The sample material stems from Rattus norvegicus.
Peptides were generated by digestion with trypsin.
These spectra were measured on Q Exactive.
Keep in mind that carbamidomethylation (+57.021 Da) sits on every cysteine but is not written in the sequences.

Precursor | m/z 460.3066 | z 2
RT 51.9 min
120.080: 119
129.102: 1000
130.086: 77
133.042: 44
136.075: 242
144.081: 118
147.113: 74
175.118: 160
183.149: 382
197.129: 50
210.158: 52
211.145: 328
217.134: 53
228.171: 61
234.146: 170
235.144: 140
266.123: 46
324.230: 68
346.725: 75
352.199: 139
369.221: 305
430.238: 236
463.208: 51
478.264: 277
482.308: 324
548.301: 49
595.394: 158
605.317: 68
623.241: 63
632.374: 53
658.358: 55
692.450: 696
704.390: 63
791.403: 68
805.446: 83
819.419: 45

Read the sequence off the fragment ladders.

The precursor is at m/z 460.3066, its charge is 2+, and its neutral mass is 918.599 Da.

y ions: C-terminus first, starting mass water plus a proton (19.018):
y1 175.118: +156.100 = R
y3 369.221: +194.103 = a gap consistent with P + P
y4 482.308: +113.087 = L/I
y5 595.394: +113.086 = L/I
y6 692.450: +97.056 = P
The whole peptide (MH+) lies 227.16 above the last y ion, matching a mass that would fit A + R, or K + V

Together the steps give [gap 227.16]PLL[gap 194.103]R, with each open stretch written as its mass. Mass does not tell L from I, so L stands for either.

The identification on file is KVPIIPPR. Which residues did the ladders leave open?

The gap of 227.16 is KV, calculated 227.163.
The gap of 194.103 is PP, calculated 194.106.
Whole peptide: calculated 918.601 Da, measured 918.599.

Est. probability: 99%
Interpreted peaks: 692.450 y6; 211.145 b2-NH3; 482.308 y4; 369.221 y3; 175.118 y1; 595.394 y5; 352.199 y3-NH3; 346.725 y6++; 324.230 int PII; 228.171 b2; 210.158 b2-H2O